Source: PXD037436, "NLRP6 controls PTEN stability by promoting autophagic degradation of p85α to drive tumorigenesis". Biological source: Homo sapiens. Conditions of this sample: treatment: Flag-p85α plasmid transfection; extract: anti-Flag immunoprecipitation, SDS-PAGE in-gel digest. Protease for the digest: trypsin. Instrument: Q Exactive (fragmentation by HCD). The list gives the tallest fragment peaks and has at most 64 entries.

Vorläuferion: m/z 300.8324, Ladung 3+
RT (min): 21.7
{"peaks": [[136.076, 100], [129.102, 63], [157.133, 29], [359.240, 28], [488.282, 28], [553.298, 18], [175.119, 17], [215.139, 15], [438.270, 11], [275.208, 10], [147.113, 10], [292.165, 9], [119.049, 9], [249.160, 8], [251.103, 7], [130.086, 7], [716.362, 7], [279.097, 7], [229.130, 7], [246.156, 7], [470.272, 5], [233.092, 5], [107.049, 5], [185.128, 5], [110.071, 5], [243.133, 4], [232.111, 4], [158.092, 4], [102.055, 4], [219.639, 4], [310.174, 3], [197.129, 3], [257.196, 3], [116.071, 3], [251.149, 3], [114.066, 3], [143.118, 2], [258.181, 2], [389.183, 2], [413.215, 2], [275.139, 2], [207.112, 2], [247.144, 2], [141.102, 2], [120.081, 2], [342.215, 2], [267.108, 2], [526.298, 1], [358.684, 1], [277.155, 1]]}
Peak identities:
y1: 147.113
y2: 275.208
y3: 438.270
y3^2+: 219.639
y4: 553.298
y4^2+: 277.155
y5: 716.362
y5^2+: 358.684
b2: 185.128
y1-H2O: 129.102
y1-NH3: 130.086
y2-H2O: 257.196
y2-NH3: 258.181
a2: 157.133
internal YD-CO: 251.103
internal YD: 279.097
internal YK: 292.165
Y immonium: 136.076
Rank 1: ALYDYKK [very high]
Modifications: none | Calculated monoisotopic mass: 899.4753 Da | Mass error: +0.1 ppm | Intensity explained: 61% | Bond coverage: 5 of 6 | Measured neutral mass: 899.475 Da | Order not shown by the fragments: A1-L2